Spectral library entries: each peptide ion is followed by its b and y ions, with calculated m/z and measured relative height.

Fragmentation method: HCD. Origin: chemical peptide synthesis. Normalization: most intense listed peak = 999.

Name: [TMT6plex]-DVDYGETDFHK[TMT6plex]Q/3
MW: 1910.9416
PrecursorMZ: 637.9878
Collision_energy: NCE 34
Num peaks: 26
147.076 58 y1+
321.200 662 y3++
345.197 174 b1+
394.734 441 y4++
444.266 128 b2+
452.248 70 y5++
502.772 128 y6++
504.334 999 y2+
559.292 755 b3+
567.293 12 y7++
595.804 35 y8++
641.393 418 y3+
677.335 93 y9++
704.815 81 b10++
722.356 232 b4+
734.849 12 y10++
779.377 314 b5+
784.383 12 y11++
788.462 116 y4+
903.489 81 y5+
908.420 267 b6+
1004.536 46 y6+
1009.468 35 b7+
1124.495 500 b8+
1190.600 23 y8+
1271.563 128 b9+

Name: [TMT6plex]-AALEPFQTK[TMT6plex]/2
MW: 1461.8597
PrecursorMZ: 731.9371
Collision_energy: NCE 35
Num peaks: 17
301.207 500 b1+
372.244 719 b2+
376.276 350 y1+
425.255 30 y5++
477.323 350 y2+
485.328 569 b3+
605.382 190 y3+
614.371 999 b4+
711.424 60 b5+
752.450 70 y4+
849.503 759 y5+
858.492 60 b6+
978.546 100 y6+
986.551 50 b7+
1087.599 20 b8+
1091.630 60 y7+
1162.667 60 y8+

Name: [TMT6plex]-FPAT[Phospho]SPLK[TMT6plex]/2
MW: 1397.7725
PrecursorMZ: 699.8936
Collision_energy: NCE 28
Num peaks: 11
376.276 160 y1+
377.239 999 b1+
474.291 20 b2+
489.360 30 y2+
511.778 120 y7++
545.328 80 b3+
586.413 300 y3+
673.445 659 y4+
726.343 30 b4+
813.375 20 b5+
1022.548 170 y7+

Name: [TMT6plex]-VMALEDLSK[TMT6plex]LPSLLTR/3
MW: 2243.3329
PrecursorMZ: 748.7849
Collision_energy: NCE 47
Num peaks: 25
175.119 789 y1+
276.167 120 y2+
329.239 999 b1+
389.251 100 y3+
460.279 739 b2+
502.335 100 y4+
531.316 819 b3+
589.367 80 y5+
622.400 30 y9++
644.400 310 b4+
678.942 170 y10++
686.420 509 y6+
723.426 160 b9++
773.443 200 b5+
779.968 80 b10++
799.504 140 y7+
857.519 30 y13++
872.010 50 b12++
888.470 470 b6+
958.558 50 y15++
1001.554 90 b7+
1088.586 60 b8+
1156.761 40 y8+
1243.794 40 y9+
1356.878 40 y10+

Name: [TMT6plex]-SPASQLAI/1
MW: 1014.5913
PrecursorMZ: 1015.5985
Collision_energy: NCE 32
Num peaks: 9
317.202 829 b1+
414.255 30 b2+
444.282 10 y4+
485.292 370 b3+
572.324 430 b4+
699.404 250 y7+
700.383 999 b5+
813.467 749 b6+
884.504 490 b7+

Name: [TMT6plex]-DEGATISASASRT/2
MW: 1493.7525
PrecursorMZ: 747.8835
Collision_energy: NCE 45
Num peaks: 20
276.167 100 y2+
345.197 789 b1+
363.199 110 y3+
434.236 150 y4+
474.240 370 b2+
521.268 40 y5+
531.261 410 b3+
592.305 80 y6+
602.298 699 b4+
679.337 80 y7+
703.346 999 b5+
792.421 160 y8+
816.430 210 b6+
893.469 70 y9+
903.462 170 b7+
974.499 80 b8+
1021.527 80 y11+
1061.531 70 b9+
1150.570 160 y12+
1219.600 100 b11+

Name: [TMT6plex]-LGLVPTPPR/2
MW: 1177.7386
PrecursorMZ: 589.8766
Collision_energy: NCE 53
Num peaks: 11
175.119 380 y1+
272.172 110 y2+
343.254 280 b1+
369.224 250 y3+
400.276 899 b2+
470.272 10 y4+
513.360 999 b3+
567.325 80 y5+
612.428 370 b4+
666.393 10 y6+
836.499 20 y8+

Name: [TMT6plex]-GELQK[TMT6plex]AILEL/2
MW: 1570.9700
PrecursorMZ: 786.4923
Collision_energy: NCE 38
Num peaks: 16
261.145 20 y2+
287.192 50 b1+
416.234 190 b2+
507.821 340 b5++
543.340 979 b6++
599.882 999 b7++
656.424 609 b8++
657.377 110 b4+
720.945 529 b9++
915.608 40 y6+
1014.635 30 b5+
1043.666 60 y7+
1085.672 30 b6+
1156.750 40 y8+
1198.756 20 b7+
1285.793 30 y9+

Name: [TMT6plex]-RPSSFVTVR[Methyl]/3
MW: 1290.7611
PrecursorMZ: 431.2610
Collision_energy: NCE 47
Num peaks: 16
189.135 999 y1+
193.639 60 b1++
285.682 50 b3++
288.203 130 y2+
329.198 130 b4++
386.271 180 b1+
402.732 110 b5++
452.266 40 b6++
488.319 200 y4+
570.356 30 b3+
635.388 50 y5+
657.388 40 b4+
722.420 60 y6+
804.457 60 b5+
809.452 30 y7+
906.504 40 y8+

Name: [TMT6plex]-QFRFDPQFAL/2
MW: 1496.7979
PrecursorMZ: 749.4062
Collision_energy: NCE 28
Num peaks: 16
132.102 10 y1+
203.139 30 y2+
350.207 30 y3+
358.229 80 b1+
462.250 999 b5++
505.297 40 b2+
510.777 20 b6++
574.806 140 b7++
575.319 430 y5+
648.340 280 b8++
661.398 10 b3+
683.859 410 b9++
923.494 400 b5+
1140.584 20 y9+
1148.605 30 b7+
1295.673 10 b8+